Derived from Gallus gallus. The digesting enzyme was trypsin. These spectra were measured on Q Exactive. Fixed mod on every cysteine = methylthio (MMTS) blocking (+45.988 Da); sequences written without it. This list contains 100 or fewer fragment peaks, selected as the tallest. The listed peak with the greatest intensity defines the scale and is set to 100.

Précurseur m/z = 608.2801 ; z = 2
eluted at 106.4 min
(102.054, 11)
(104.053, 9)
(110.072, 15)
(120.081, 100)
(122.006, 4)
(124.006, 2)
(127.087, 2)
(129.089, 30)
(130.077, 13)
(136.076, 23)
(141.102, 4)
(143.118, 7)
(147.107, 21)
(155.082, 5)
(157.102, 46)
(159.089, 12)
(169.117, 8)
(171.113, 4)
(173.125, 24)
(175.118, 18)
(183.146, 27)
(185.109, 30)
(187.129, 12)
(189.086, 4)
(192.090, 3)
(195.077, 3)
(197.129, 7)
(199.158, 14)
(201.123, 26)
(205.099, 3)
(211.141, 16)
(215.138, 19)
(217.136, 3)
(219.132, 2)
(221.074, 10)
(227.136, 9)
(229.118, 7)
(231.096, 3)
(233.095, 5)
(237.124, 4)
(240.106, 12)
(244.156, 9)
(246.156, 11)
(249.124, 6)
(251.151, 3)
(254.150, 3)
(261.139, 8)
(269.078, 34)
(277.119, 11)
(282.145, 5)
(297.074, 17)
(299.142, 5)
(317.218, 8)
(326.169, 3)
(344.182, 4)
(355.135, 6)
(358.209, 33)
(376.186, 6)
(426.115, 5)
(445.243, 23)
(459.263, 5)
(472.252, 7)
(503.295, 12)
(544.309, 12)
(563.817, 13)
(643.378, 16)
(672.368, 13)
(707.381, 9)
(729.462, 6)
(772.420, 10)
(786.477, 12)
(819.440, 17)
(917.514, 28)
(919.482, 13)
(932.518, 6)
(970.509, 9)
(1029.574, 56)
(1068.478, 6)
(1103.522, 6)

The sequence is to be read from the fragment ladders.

The uncharged mass of the precursor at m/z 608.2801 (2+) is 1214.546 Da.

For the y series, read from the C-terminus and start from water plus a proton (19.018):
y 358.209: +339.191 = a stretch that the mass alone does not identify
y 445.243: +87.034 = S
y 544.309: +99.066 = V
y 643.378: +99.069 = V
y 772.420: +129.042 = E
y 919.482: +147.062 = F
y 1068.478: +148.996 = C(+45.99)
Going from the last y ion to the whole peptide (MH+): 147.07 = F

From these steps alone: FCFEVVS(339.191 Da).

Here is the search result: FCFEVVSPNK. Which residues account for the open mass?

The gap of 339.191 is PNK, calculated 339.191.
The peptide's calculated mass is 1214.546 Da.

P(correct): 99%
Fragment assignments: 120.081 -> F immonium, 269.078 -> a2, 358.209 -> y3, 445.243 -> y4, 297.074 -> b2, 643.378 -> y6, 919.482 -> y8, 544.309 -> y5, 102.054 -> E immonium, 772.420 -> y7, 376.186 -> int(FEV), 1068.478 -> y9, 426.115 -> int(CFE)